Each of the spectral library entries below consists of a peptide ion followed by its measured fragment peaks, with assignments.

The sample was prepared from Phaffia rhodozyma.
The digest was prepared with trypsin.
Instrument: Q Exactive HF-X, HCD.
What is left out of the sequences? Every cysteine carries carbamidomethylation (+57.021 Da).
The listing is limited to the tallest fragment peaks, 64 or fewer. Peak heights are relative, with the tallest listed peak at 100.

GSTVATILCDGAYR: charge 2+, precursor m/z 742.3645
110.072 [10]
120.081 [23]
129.102 [11]
136.076 [13] Imm-Y
147.113 [7]
167.056 [8]
169.134 [9]
173.129 [8] int(TV-CO)
175.119 [28] y1
183.113 [9] int(TV-H2O)
187.144 [9]
197.128 [10]
201.123 [12] int(TV)
210.087 [16]
221.129 [27]
226.118 [11]
228.098 [51] b3-H2O
237.123 [14]
246.108 [14] b3
249.123 [27]
254.150 [7]
281.160 [9]
295.568 [7]
299.061 [29]
299.135 [11]
299.171 [14]
302.298 [7]
317.182 [9] a4
327.166 [23] b4-H2O
332.161 [19]
338.182 [9] y2
345.177 [8] b4
350.170 [15]
353.181 [8]
359.028 [9]
370.209 [8]
380.192 [7]
398.202 [8] b5-H2O
409.219 [6] y3
416.037 [7]
466.240 [46] y4
485.266 [16]
485.770 [22]
499.251 [16] b6-H2O
561.272 [7] y10-H2O^2
581.267 [11] y5
594.322 [10]
612.334 [11] b7-H2O
660.317 [9]
699.380 [9]
733.359 [8] prec-H2O^2
774.408 [8]
854.382 [100] y7
967.465 [44] y8
969.527 [35]
970.424 [6]
970.528 [67]
1068.514 [73] y9
1121.537 [12] y10-H2O
1133.583 [11]
1139.550 [70] y10
1178.615 [7]
1182.084 [7]
1234.634 [14]
Chance of being right: 0.99

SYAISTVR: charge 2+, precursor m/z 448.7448
110.071 [1]
120.081 [3]
129.102 [3]
136.076 [12] Imm-Y
147.113 [1]
149.045 [1]
157.134 [5] int(AI-CO)
160.076 [1]
167.055 [5]
168.054 [1]
169.052 [3]
175.119 [8] y1
178.086 [6]
185.129 [2] int(AI)
201.123 [2] int(IS)
207.113 [2] int(YA-CO)
221.129 [5]
223.108 [100] a2
225.043 [1]
235.108 [1] int(YA)
237.123 [2]
251.103 [33] b2
257.160 [3] y2-NH3
270.145 [1]
274.187 [1] y2
322.140 [15] b3
344.015 [1]
355.198 [1]
358.207 [1] y3-NH3
359.028 [3]
360.029 [7]
361.026 [18]
362.026 [19]
363.023 [14]
375.235 [4] y3
431.086 [1]
433.085 [1]
445.240 [2] y4-NH3
462.267 [31] y4
557.342 [1] y5-H2O
575.351 [29] y5
628.378 [2] y6-H2O
629.365 [1] y6-NH3
631.322 [1]
646.388 [78] y6
Chance of being right: 0.99

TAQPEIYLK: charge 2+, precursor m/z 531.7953
110.072 [16]
120.081 [25]
129.066 [8]
129.102 [30] y1-H2O
130.065 [10]
136.076 [33] Imm-Y
141.102 [8]
145.097 [30] a2
147.113 [16] y1
155.081 [8] b2-H2O
159.092 [23]
173.092 [23] b2
173.128 [54]
175.119 [22]
183.113 [6]
183.149 [25]
187.086 [10]
187.108 [7]
200.103 [6]
200.140 [15]
201.124 [12]
207.113 [36]
211.144 [19]
226.120 [6]
227.103 [6]
227.154 [7]
232.141 [6]
235.108 [6]
239.114 [6]
252.109 [8]
255.149 [36]
260.197 [6] y2
272.176 [100]
283.144 [8] b3-H2O
288.203 [8]
300.170 [14]
311.135 [5]
338.183 [6]
340.187 [10]
349.183 [25]
382.227 [9]
385.219 [7]
422.694 [7]
423.261 [13] y3
436.747 [17] y7-H2O^2
464.210 [19]
494.224 [5]
503.249 [10]
516.293 [10]
535.298 [9]
536.344 [7] y4
553.309 [75]
607.329 [6]
611.279 [16]
632.347 [15]
675.327 [13]
745.434 [10]
762.439 [43] y6
763.445 [83]
790.417 [17]
822.389 [10]
861.411 [24]
873.473 [10] y7-NH3
918.475 [6]
Chance of being right: 0.99

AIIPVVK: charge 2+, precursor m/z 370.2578
110.071 [6]
120.081 [79]
129.102 [23] y1-H2O
130.065 [4]
130.086 [7] y1-NH3
136.076 [4]
147.113 [16] y1
149.045 [8]
157.134 [100] a2
159.091 [5]
167.055 [29]
168.054 [10]
169.133 [9]
175.119 [9]
183.149 [5]
184.073 [7]
185.128 [47] b2
189.069 [4]
197.128 [29]
199.180 [7]
204.134 [11]
211.144 [10]
217.371 [3]
217.382 [4]
221.655 [5] y4^2
226.044 [3]
226.326 [4]
228.170 [6] y2-H2O
229.143 [6]
246.181 [35] y2
253.093 [4]
256.978 [3]
266.999 [3]
267.149 [17]
268.978 [11]
285.009 [90]
296.197 [25] int(PVV)
299.062 [15]
300.062 [32]
303.020 [18]
305.160 [5]
310.212 [11] int(IPV)
314.182 [4]
315.165 [6]
328.081 [5]
329.193 [6]
332.193 [7]
334.810 [3]
335.111 [3]
345.249 [8] y3
355.070 [89]
373.080 [10]
381.286 [6]
409.280 [9] int(IPVV)
421.255 [5]
442.302 [74] y4
445.277 [17]
537.374 [5]
552.295 [6]
555.386 [55] y5
592.346 [12]
609.317 [27]
668.469 [4] y6
715.013 [3]
Chance of being right: 0.99

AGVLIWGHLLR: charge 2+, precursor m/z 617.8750
110.072 [2] Imm-H
120.081 [6]
129.066 [2] b2
129.102 [4]
136.076 [3]
141.102 [2]
147.113 [2]
153.102 [8]
157.133 [2]
159.092 [7] Imm-W
175.119 [11] y1
183.113 [6]
184.073 [3]
185.128 [4]
185.165 [3] int(VL-CO)
199.180 [9] int(LI-CO)
200.139 [4] a3
201.106 [10]
213.160 [4] int(VL)
227.175 [4] int(LI)
228.134 [63] b3
229.100 [7]
232.140 [2]
242.150 [3]
258.145 [2]
269.677 [2]
270.181 [7] int(GVL)
284.196 [2]
288.203 [5] y2
296.197 [7]
300.170 [3] int(IW)
313.223 [21] a4
315.145 [2]
341.218 [37] b4
355.234 [3]
381.167 [2] int(WGH)
382.713 [4] y6-NH3^2
383.265 [3] int(GVLI)
391.227 [11] y6^2
401.287 [4] y3
409.281 [4]
414.213 [2]
426.307 [6] a5
447.769 [7] y7^2
454.303 [5] b5
461.250 [2]
482.278 [2]
494.250 [2] int(IWGH)
504.311 [7] y8^2
527.298 [2]
538.346 [9] y4
553.845 [2] y9^2
578.341 [2] y5-NH3
595.367 [49] y5
607.335 [3]
640.384 [2] b6
718.365 [2]
764.420 [3] y6-NH3
781.446 [100] y6
874.456 [2]
894.531 [51] y7
1005.495 [3]
1007.615 [19] y8
1136.534 [2]
Chance of being right: 0.99

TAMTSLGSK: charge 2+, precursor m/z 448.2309
110.072 [68]
120.081 [5]
127.087 [3]
129.102 [6] y1-H2O
138.066 [3]
145.097 [62] a2
147.113 [4] y1
149.045 [5]
158.093 [2]
167.055 [15]
167.093 [5]
168.055 [5]
169.052 [6]
171.076 [4]
173.092 [34] b2
175.119 [22]
195.088 [24]
223.063 [3]
224.063 [3]
225.043 [4]
226.043 [3]
233.095 [3]
234.099 [3]
234.145 [4] y2
235.119 [3]
271.176 [3]
284.161 [3]
291.166 [13] y3
302.117 [2]
329.193 [6]
343.015 [4]
344.016 [7]
345.167 [6]
345.995 [3]
359.028 [10]
360.029 [38]
361.026 [45]
362.026 [100]
372.196 [3]
404.250 [6] y4
430.090 [5]
430.220 [3]
430.254 [2]
431.204 [2]
432.087 [8]
439.254 [10]
460.233 [11]
491.283 [14] y5
509.246 [4]
557.377 [3]
572.279 [3]
574.321 [3] y6-H2O
592.330 [30] y6
595.282 [3]
600.272 [6]
608.314 [6]
630.340 [4]
644.409 [3]
701.430 [20]
705.359 [7] y7-H2O
723.370 [49] y7
758.452 [68]
770.342 [5]
794.408 [10] y8
Chance of being right: 0.99